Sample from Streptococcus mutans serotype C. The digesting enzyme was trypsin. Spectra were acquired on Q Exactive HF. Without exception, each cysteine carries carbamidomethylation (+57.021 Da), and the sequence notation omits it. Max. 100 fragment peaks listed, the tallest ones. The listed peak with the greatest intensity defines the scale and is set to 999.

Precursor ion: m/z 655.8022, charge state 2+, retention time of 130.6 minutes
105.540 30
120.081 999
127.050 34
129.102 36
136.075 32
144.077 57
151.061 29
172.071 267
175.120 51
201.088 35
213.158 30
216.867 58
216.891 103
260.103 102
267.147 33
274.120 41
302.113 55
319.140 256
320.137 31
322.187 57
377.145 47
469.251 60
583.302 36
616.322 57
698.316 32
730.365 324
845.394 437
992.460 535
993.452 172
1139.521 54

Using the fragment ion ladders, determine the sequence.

For the precursor at m/z 655.8022 in charge state 2+, the neutral mass is 1309.590 Da.

Reading the y ions from the C-terminus, with water plus a proton (19.018) as the start:
y2 322.187: +303.169 = a gap, perhaps F + R
y3 469.251: +147.064 = F
y4 616.322: +147.071 = F
y5 730.365: +114.043 = N
y6 845.394: +115.029 = D
y7 992.460: +147.066 = F
y8 1139.521: +147.061 = F
Step from the final y ion to the whole peptide (MH+): 171.08 = a gap, perhaps G + N

For the b series, read from the N-terminus and start from a proton (1.007):
b2 172.071: +171.064 = a gap, perhaps G + N
b3 319.140: +147.069 = F

What the steps support is {171.064}FFDNFF{303.169}; they leave the rest open.

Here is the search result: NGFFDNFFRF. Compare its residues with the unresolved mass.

NG weighs 171.064, for the gap of 171.064.
RF weighs 303.170, for the gap of 303.169.
The whole peptide comes to 1309.588 Da, against 1309.590 measured.

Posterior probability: 0.99
Peak annotations: 322.187 is y(2) | 469.251 is y(3) | 616.322 is y(4) | 730.365 is y(5) | 845.394 is y(6) | 992.460 is y(7) | 1139.521 is y(8) | 172.071 is b(2) | 319.140 is b(3) | 302.113 is b(3)-NH3 | 144.077 is a(2) | 377.145 is FDN internal | 120.081 is Imm-F